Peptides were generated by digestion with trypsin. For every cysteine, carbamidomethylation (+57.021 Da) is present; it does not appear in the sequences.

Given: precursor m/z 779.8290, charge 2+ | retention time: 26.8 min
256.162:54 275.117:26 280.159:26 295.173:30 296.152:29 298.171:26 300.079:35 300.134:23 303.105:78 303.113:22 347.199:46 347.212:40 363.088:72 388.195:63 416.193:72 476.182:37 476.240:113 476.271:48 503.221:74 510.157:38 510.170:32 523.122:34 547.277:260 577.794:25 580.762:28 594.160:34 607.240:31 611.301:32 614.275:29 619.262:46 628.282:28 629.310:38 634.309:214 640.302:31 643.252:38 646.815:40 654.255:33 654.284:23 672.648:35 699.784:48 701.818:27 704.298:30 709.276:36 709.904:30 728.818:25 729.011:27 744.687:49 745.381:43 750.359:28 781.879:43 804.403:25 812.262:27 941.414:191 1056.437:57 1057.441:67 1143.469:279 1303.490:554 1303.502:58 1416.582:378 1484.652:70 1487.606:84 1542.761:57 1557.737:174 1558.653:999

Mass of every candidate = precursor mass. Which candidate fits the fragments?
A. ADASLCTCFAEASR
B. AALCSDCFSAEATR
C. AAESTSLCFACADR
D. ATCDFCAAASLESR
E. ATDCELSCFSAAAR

Best fit: B
Matched fragment ions of the b and y series: 2 for A, 13 for B, 2 for C, 1 for D and 1 for E.

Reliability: 0.99
Matched peaks: b3 at 256.16 | y3 at 347.20 | a4 at 388.20 | b4 at 416.19 | y4 at 476.24 | b5 at 503.22 | internal SDCF at 510.16 | internal CSDC at 523.12 | y5 at 547.28 | y6 at 634.31 | y11-H2O(2+) at 643.25 | y12-H2O(2+) at 699.78 | y8 at 941.41 | y9 at 1056.44 | y9 isotope at 1057.44 | y10 at 1143.47 | y11 at 1303.50 | y12 at 1416.58 | y13 at 1487.61 | precursor at 1558.65